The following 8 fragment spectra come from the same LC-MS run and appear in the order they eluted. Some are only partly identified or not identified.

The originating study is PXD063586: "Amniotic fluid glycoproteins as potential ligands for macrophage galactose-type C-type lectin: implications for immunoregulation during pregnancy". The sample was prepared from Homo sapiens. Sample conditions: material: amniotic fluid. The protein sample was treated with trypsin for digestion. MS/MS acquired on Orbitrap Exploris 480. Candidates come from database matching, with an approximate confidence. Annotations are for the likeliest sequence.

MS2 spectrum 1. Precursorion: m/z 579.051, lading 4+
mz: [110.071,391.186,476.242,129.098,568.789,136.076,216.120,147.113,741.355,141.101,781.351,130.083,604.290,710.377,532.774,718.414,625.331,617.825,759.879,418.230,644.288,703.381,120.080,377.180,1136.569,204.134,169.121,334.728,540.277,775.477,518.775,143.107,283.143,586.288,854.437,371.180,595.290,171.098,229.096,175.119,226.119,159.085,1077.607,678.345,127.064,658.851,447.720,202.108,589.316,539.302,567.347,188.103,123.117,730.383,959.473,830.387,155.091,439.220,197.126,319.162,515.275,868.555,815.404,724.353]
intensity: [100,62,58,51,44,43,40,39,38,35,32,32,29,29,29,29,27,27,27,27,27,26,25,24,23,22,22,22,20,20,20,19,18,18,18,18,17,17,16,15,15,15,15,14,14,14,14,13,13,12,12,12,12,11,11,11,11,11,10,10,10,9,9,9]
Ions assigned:
* 147.113 = y1+ +K
* 319.162 = y3+ +GD
* 418.230 = y4+ +V
* 604.290 = y6+ +AD
* 741.355 = y7+ +H
* 371.180 = y7++
* 854.437 = y8+ +L
* 540.277 = y10++ +PQ
* 1136.569 = y11+ +G
* 568.789 = y11++
* 625.331 = y12++ +L
* 710.377 = y14++ +GI
* 644.288 = b5+
* 781.351 = b6+ +H
* 447.720 = b7++ +L
* 532.774 = b9++ +GI
* 589.316 = b10++ +L
* 617.825 = b11++ +G
* 730.383 = b13++ +PQ
* 586.288 = y6-H2O+
* 110.071 = H immonium
Possible identities: {"KAEEE[+57.0215]HLGILGPQLHADVGDK": "speculative", "KAEE[+57.0215]EHLGILGPQLHADVGDK": "speculative", "KAE[+57.0215]EEHLGILGPQLHADVGDK": "speculative", "K[+57.0215]AEEEHLGILGPQLHADVGDK": "speculative"}
Localization is not certain.
Observed mass: 2312.175 Da

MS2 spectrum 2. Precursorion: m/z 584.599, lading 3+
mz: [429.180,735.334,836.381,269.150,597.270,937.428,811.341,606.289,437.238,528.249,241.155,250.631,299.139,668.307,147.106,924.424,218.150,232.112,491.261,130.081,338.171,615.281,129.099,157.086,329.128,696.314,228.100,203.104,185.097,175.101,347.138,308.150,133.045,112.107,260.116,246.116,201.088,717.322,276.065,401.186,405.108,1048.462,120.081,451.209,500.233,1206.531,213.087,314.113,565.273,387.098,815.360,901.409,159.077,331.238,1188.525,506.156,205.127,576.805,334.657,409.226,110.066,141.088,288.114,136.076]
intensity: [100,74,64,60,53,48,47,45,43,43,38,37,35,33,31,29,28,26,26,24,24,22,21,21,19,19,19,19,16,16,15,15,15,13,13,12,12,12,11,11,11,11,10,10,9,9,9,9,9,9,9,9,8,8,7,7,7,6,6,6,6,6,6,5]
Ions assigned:
* 218.150 = y2+ +AK
* 331.238 = y3+ +I
* 491.261 = y4+ +C[+57.0215]
* 606.289 = y5+ +D
* 735.334 = y6+ +E
* 836.381 = y7+ +T
* 937.428 = y8+ +T
* 269.150 = b2+ +[+26.0157]-IE
* 429.180 = b3+ +C[+57.0215]
* 528.249 = b4+ +V
* 615.281 = b5+ +S
* 815.360 = b7+ +AE
* 717.322 = y6-H2O+
* 1048.462 = y9-H2O+
* 1206.531 = y11-H2O+
* 597.270 = b5-H2O+
* 668.307 = b6-H2O+
* 241.155 = a2+
* 401.186 = a3+
* 159.077 = internal SA
* 201.088 = internal AE
* 203.104 = internal TT
* 276.065 = internal DC[+57.0215]
* 329.128 = internal C[+57.0215]VS-H2O
* 347.138 = internal C[+57.0215]VS
* 387.098 = internal EDC[+57.0215]-H2O
* 405.108 = internal EDC[+57.0215]
* 506.156 = internal TEDC[+57.0215]
Possible identities: {"[+26.0157]-IEC[+57.0215]VSAETTEDC[+57.0215]IAK": "good"}
Calculated monoisotopic mass: 1750.7754 Da; Matched intensity: 57%; Bonds covered: 11 of 14; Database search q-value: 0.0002; From protein: Serotransferrin (TF, P02787); Observed mass: 1750.775 Da

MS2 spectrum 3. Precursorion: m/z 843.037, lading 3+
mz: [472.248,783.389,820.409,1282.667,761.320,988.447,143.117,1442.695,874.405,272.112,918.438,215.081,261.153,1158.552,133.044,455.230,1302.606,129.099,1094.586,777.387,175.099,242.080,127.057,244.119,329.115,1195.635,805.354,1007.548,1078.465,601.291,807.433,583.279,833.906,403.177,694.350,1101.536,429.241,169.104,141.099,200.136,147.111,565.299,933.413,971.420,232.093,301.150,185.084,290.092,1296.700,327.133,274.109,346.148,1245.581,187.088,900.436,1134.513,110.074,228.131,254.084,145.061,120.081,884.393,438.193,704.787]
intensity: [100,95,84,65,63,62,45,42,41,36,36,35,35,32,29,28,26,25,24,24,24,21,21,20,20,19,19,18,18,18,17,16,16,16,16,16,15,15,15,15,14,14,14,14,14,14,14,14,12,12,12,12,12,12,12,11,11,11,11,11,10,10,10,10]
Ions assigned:
* 147.111 = y1+ +K
* 261.153 = y2+ +N
* 472.248 = y4+ +PN
* 601.291 = y5+ +E
* 301.150 = y5++
* 761.320 = y6+ +C[+57.0215]
* 874.405 = y7+ +L
* 988.447 = y8+ +N
* 1101.536 = y9+ +L
* 1158.552 = y10+ +G
* 1245.581 = y11+ +S
* 1302.606 = y12+ +G
* 403.177 = b4+
* 583.279 = y5-H2O+
* 971.420 = y8-NH3+
* 704.787 = b12-H2O++
Possible identities: {"DSSLC[+57.0215]K[+114.0317]LC[+57.0215]M[+15.9949]GSGLNLC[+57.0215]EPNNK": "good"}
Calculated monoisotopic mass: 2526.0859 Da; Matched intensity: 31%; Bonds covered: 12 of 20; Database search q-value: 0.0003; From protein: Serotransferrin (TF, P02787); Observed mass: 2526.089 Da

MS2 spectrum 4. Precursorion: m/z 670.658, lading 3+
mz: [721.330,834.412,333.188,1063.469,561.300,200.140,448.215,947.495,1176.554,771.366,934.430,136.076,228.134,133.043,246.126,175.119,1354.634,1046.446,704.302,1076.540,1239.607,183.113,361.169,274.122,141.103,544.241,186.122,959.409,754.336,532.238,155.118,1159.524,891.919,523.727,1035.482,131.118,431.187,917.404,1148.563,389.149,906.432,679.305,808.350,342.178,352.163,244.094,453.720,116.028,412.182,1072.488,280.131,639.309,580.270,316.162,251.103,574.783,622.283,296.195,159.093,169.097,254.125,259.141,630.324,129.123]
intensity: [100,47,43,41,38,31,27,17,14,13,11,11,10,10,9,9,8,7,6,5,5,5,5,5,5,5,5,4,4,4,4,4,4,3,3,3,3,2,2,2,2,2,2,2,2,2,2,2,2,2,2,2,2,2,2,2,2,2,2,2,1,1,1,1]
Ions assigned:
* 175.119 = y1+ +R
* 333.188 = y3+ +GT
* 448.215 = y4+ +D
* 561.300 = y5+ +L
* 721.330 = y6+ +C[+57.0215]
* 361.169 = y6++
* 834.412 = y7+ +L
* 947.495 = y8+ +L
* 1076.540 = y9+ +E
* 1239.607 = y10+ +Y
* 1354.634 = y11+ +D
* 891.919 = y14++ +NEK[+57.0215]
* 228.134 = b2+ +NL
* 342.178 = b3+ +N
* 771.366 = b6+ +EK[+57.0215]D
* 934.430 = b7+ +Y
* 1063.469 = b8+ +E
* 532.238 = b8++
* 1176.554 = b9+ +L
* 259.141 = y2-NH3+
* 316.162 = y3-NH3+
* 431.187 = y4-NH3+
* 704.302 = y6-NH3+
* 352.163 = y6-H2O++
* 639.309 = b5-NH3+
* 754.336 = b6-NH3+
* 917.404 = b7-NH3+
* 1046.446 = b8-NH3+
* 523.727 = b8-NH3++
* 1159.524 = b9-NH3+
* 580.270 = b9-NH3++
* 200.140 = a2+
* 906.432 = a7+
* 1148.563 = a9+
* 244.094 = internal NE
* 246.126 = internal LC[+57.0215]-CO
* 274.122 = internal LC[+57.0215]
* 389.149 = internal C[+57.0215]LD
* 133.043 = C(cam) immonium
* 136.076 = Y immonium
Possible identities: {"NLNEK[+57.0215]DYELLC[+57.0215]LDGTR": "tentative", "NLNE[+57.0215]KDYELLC[+57.0215]LDGTR": "speculative"}
Localization is not certain.
Observed mass: 2008.952 Da

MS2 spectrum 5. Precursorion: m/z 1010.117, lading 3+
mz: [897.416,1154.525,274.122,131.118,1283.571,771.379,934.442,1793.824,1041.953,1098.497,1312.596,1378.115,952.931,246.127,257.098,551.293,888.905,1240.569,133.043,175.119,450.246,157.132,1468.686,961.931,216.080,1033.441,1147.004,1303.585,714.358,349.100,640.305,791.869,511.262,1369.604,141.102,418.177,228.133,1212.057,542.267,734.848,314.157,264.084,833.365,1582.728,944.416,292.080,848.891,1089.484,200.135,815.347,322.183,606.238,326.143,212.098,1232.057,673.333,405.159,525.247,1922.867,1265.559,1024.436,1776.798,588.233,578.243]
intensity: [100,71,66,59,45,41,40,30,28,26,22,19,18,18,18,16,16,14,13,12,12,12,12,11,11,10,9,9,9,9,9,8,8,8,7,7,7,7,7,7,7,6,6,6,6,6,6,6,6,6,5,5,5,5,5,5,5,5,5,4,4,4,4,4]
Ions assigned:
* 175.119 = y1+ +R
* 450.246 = y4+ +GAF
* 551.293 = y5+ +T
* 714.358 = y6+ +Y
* 771.379 = y7+ +G
* 934.442 = y8+ +Y
* 1154.525 = y10+ +GY
* 1283.571 = y11+ +E
* 1468.686 = y12+ +K[+57.0215]
* 734.848 = y12++
* 1582.728 = y13+ +N
* 791.869 = y13++
* 848.891 = y14++ +N
* 1793.824 = y15+ +P
* 897.416 = y15++
* 1922.867 = y16+ +E
* 961.931 = y16++
* 1041.953 = y17++ +C[+57.0215]
* 1098.497 = y18++ +L
* 1212.057 = y20++ +LN
* 1240.569 = y21++ +G
* 1312.596 = y23++ +GS
* 1378.115 = y24++ +M
* 274.122 = b2+ +LC[+57.0215]
* 405.159 = b3+ +M
* 606.238 = b6+ +GSG
* 833.365 = b8+ +LN
* 1265.559 = y11-H2O+
* 1776.798 = y15-NH3+
* 888.905 = y15-NH3++
* 952.931 = y16-H2O++
* 1033.441 = y17-NH3++
* 1089.484 = y18-H2O++
* 1147.004 = y19-NH3++
* 1232.057 = y21-NH3++
* 1303.585 = y23-H2O++
* 1369.604 = y24-NH3++
* 588.233 = b6-H2O+
* 815.347 = b8-H2O+
* 246.127 = a2+
* 578.243 = a6+
* 228.133 = internal LN
* 264.084 = internal C[+57.0215]M-CO
* 292.080 = internal C[+57.0215]M
* 349.100 = internal C[+57.0215]MG
* 511.262 = internal PNNK[+57.0215]
* 640.305 = internal PNNK[+57.0215]E
* 133.043 = C(cam) immonium
Possible identities: {"LC[+57.0215]MGSGLNLC[+57.0215]EPNNK[+57.0215]EGYYGYTGAFR": "good"}
Calculated monoisotopic mass: 3027.3313 Da; Matched intensity: 83%; Bonds covered: 19 of 25; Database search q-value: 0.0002; From protein: Serotransferrin (TF, P02787); Observed mass: 3027.329 Da

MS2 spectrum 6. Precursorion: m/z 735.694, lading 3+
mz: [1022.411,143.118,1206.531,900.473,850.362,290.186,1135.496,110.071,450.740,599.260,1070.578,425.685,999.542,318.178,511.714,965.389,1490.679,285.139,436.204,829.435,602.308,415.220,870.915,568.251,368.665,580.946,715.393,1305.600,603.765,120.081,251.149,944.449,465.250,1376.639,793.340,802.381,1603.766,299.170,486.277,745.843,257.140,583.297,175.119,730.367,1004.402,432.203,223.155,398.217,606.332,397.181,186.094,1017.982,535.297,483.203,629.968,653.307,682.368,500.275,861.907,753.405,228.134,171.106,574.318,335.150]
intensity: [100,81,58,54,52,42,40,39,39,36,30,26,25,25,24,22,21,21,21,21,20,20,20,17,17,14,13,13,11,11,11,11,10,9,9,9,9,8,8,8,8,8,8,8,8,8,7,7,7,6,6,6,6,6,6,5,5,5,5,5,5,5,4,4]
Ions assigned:
* 175.119 = y1+ +R
* 335.150 = y2+ +C[+57.0215]
* 599.260 = y4+ +YT
* 368.665 = y5++ +H
* 793.340 = y6+ +G
* 850.362 = y7+ +G
* 425.685 = y7++
* 965.389 = y8+ +D
* 483.203 = y8++
* 1022.411 = y9+ +G
* 511.714 = y9++
* 1135.496 = y10+ +L
* 568.251 = y10++
* 1206.531 = y11+ +A
* 603.765 = y11++
* 1305.600 = y12+ +V
* 653.307 = y12++
* 1376.639 = y13+ +A
* 1490.679 = y14+ +N
* 745.843 = y14++
* 1603.766 = y15+ +L
* 802.381 = y15++
* 870.915 = y16++ +H
* 580.946 = y16+++
* 944.449 = y17++ +F
* 629.968 = y17+++
* 1017.982 = y18++ +F
* 318.178 = b2+ +[+57.0215]-IF
* 465.250 = b3+ +F
* 602.308 = b4+ +H
* 715.393 = b5+ +L
* 829.435 = b6+ +N
* 415.220 = b6++
* 900.473 = b7+ +A
* 450.740 = b7++
* 999.542 = b8+ +V
* 500.275 = b8++
* 1070.578 = b9+ +A
* 1004.402 = y9-H2O+
* 861.907 = y16-H2O++
* 143.118 = a1+
* 290.186 = a2+
* 574.318 = a4+
* 223.155 = internal HL-CO
* 228.134 = internal LN
* 251.149 = internal HL
* 299.170 = internal LNA
* 398.217 = internal FHL
* 432.203 = internal FFH
* 110.071 = H immonium
* 120.081 = F immonium
Possible identities: {"[+57.0215]-IFFHLNAVALGDGGHYTC[+57.0215]R": "good"}
Calculated monoisotopic mass: 2204.0585 Da; Matched intensity: 90%; Bonds covered: 17 of 18; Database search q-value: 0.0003; From protein: Alpha-1B-glycoprotein (A1BG, P04217); Observed mass: 2204.060 Da

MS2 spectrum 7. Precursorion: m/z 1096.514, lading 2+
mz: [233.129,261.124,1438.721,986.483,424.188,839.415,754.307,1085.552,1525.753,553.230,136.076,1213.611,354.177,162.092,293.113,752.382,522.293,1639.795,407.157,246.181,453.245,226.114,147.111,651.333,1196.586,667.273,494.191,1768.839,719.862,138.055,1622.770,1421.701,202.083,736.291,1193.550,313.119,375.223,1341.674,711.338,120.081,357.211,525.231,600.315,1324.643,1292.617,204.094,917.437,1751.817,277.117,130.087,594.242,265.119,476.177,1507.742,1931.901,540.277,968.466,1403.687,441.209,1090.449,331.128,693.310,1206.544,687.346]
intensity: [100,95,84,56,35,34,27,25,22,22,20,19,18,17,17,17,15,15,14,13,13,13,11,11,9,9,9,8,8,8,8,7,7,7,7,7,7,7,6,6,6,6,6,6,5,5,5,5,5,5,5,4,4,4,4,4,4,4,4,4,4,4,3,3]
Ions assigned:
* 147.111 = y1+ +K
* 246.181 = y2+ +V
* 375.223 = y3+ +E
* 522.293 = y4+ +F
* 651.333 = y5+ +E
* 752.382 = y6+ +T
* 839.415 = y7+ +S
* 986.483 = y8+ +F
* 1085.552 = y9+ +V
* 1213.611 = y10+ +Q
* 1341.674 = y11+ +Q
* 1438.721 = y12+ +P
* 719.862 = y12++
* 1525.753 = y13+ +S
* 1639.795 = y14+ +N
* 1768.839 = y15+ +E
* 1931.901 = y16+ +Y
* 261.124 = b2+ +[+26.0157]-AY
* 424.188 = b3+ +Y
* 553.230 = b4+ +E
* 667.273 = b5+ +N
* 754.307 = b6+ +S
* 1206.544 = b10+
* 130.087 = y1-NH3+
* 357.211 = y3-H2O+
* 968.466 = y8-H2O+
* 1196.586 = y10-NH3+
* 1324.643 = y11-NH3+
* 1421.701 = y12-NH3+
* 1507.742 = y13-H2O+
* 1622.770 = y14-NH3+
* 1751.817 = y15-NH3+
* 736.291 = b6-H2O+
* 1090.449 = b9-NH3+
* 233.129 = a2+
* 525.231 = a4+
* 202.083 = internal NS
* 265.119 = internal YE-CO
* 277.117 = internal EF
* 293.113 = internal YE
* 354.177 = internal PQQ
* 407.157 = internal YEN
* 441.209 = internal SPQQ
* 453.245 = internal PQQV
* 494.191 = internal YENS
* 600.315 = internal PQQVF
* 687.346 = internal PQQVFS
* 120.081 = F immonium
* 136.076 = Y immonium
Possible identities: {"[+26.0157]-AYYENSPQQVFSTEFEVK": "fair"}
Observed mass: 2191.013 Da

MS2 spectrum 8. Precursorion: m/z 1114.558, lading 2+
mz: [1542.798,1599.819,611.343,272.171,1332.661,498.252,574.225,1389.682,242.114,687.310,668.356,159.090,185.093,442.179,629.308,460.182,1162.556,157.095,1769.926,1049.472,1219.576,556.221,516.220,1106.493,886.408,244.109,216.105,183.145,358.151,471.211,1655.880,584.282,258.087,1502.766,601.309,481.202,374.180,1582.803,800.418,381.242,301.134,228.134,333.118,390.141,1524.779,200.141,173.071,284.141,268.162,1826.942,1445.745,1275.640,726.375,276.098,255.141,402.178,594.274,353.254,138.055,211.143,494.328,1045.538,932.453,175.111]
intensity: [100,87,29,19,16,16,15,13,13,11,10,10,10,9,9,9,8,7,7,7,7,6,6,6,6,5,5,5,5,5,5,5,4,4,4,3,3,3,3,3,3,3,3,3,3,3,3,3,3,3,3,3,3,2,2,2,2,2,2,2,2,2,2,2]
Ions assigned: -
Possible identities: unidentified
Observed mass: 2227.101 Da